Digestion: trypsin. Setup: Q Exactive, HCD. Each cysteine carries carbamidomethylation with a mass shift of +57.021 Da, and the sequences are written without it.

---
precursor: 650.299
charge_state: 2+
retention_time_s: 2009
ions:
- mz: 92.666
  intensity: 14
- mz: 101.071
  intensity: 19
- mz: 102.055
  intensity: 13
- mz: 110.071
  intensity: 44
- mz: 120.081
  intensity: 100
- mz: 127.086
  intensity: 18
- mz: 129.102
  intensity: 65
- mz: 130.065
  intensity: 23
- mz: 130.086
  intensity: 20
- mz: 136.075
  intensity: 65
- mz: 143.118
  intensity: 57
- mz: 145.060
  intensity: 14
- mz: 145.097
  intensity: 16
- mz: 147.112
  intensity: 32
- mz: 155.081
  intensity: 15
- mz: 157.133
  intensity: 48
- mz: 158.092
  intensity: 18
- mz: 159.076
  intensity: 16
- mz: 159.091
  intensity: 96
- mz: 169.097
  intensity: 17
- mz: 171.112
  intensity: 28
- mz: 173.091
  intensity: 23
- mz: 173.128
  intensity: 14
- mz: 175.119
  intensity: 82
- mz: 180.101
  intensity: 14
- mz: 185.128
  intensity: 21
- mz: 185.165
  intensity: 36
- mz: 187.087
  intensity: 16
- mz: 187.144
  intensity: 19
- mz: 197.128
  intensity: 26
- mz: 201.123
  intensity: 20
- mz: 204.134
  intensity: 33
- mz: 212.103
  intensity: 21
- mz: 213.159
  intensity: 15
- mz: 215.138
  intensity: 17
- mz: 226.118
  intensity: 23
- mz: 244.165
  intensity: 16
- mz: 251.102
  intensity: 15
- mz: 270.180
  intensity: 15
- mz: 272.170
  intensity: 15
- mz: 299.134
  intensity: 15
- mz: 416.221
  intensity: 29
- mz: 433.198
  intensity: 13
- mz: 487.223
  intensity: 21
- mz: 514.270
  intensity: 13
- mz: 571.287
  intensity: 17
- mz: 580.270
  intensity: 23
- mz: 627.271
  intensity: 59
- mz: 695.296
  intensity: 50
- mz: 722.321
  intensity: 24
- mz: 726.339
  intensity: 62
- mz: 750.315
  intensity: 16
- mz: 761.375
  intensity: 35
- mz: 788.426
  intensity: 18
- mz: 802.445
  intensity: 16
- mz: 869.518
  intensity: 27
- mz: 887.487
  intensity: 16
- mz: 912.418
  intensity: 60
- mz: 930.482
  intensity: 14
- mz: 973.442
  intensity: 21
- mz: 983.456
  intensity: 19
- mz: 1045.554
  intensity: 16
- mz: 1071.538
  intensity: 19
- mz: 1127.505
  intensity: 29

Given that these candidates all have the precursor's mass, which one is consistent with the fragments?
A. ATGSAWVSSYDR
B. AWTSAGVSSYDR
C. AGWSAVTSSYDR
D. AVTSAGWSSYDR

Selected: A, ATGSAWVSSYDR. Matching b and y ions: 7 for A, 3 for B, 2 for C and 3 for D.

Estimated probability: 99%
Identified fragments: 175.12 [y1] | 627.27 [y5] | 726.34 [y6] | 912.42 [y7] | 983.46 [y8] | 1127.51 [y10] | 173.09 [b2] | 158.09 [y1-NH3] | 155.08 [b2-H2O] | 212.10 [b3-H2O] | 299.13 [b4-H2O] | 145.10 [a2] | 136.08 [Imm-Y] | 159.09 [Imm-W]